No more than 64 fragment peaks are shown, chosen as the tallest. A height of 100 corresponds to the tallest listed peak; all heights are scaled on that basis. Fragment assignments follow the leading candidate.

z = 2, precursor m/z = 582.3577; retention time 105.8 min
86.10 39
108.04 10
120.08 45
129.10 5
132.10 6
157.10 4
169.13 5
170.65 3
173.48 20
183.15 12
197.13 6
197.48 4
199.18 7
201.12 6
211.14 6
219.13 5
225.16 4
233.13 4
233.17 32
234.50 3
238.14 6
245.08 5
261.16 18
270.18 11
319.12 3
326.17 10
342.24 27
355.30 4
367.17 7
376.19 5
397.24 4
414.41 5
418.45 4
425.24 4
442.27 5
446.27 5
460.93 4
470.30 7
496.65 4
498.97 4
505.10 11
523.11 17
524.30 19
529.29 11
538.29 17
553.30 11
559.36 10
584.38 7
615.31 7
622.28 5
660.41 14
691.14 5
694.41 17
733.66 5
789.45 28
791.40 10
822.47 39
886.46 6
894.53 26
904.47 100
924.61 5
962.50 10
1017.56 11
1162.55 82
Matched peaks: b8 822.47 | Imm-L/I 86.10 | y3 342.24 | y8 894.53 | b7 694.41 | internal PVEVQ 553.30 | b3 270.18 | internal PVE 326.17 | y4 470.30 | y1 132.10 | a2 129.10 | b2 157.10 | internal PVEV 425.24
Top hit: GVLPVEVQPLL
Confidence: 98%
Modified residues: none
Explained intensity: 25%
Bonds covered: 5 of 10
Taxon: Homo sapiens
Probable second peptide in the scan: FLDETLRSLA (2+), giving b2 261.16 | b3 376.19 | y4 446.27 | y5 559.36 | y6 660.41 | y7 789.45 | y8 904.47 | b8 962.50 | y9 1017.56

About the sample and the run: Source organism: Homo sapiens. Recorded for this sample: run type: fraction series; strain: SK-N-MC expressing HLA-A*02:01; material: cells; health: Ewing sarcoma; treatment: untreated; extract: HLA class I peptides (bb7.2 immunoprecipitation); fraction: 6. Take into account that no protease digestion was applied to these peptides. The instrument used was Orbitrap Fusion.